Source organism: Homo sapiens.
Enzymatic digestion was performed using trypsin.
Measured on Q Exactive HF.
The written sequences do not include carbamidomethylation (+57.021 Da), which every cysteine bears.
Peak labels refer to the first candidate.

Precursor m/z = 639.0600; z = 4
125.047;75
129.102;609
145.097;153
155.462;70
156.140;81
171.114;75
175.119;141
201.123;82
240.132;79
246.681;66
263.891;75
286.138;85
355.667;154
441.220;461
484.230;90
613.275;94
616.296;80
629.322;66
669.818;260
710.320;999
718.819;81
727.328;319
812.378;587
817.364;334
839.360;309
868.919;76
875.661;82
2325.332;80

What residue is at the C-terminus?
It is arginine (R).

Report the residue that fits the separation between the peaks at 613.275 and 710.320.
Taking the difference yields 97.045, in agreement with proline (P), residue mass 97.053.

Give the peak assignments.
ion	m/z
y6	710.320
y14^2+	812.378
y3	441.220
b8	817.364
y12^2+	727.328
y7	839.360
y11^2+	669.818
y6^2+	355.667
a2	145.097
y1	175.119
y5	613.275
y8^2+	484.230
int(GLD)	286.138
y12-17^2+	718.819
b6	616.296
y15^2+	868.919
int(LG)	171.114

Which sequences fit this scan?
TAKEGESNLGLDLEEKEPGDHER (almost certain)

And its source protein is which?
Small integral membrane protein 24 (SMIM24, O75264), residues 102 to 124.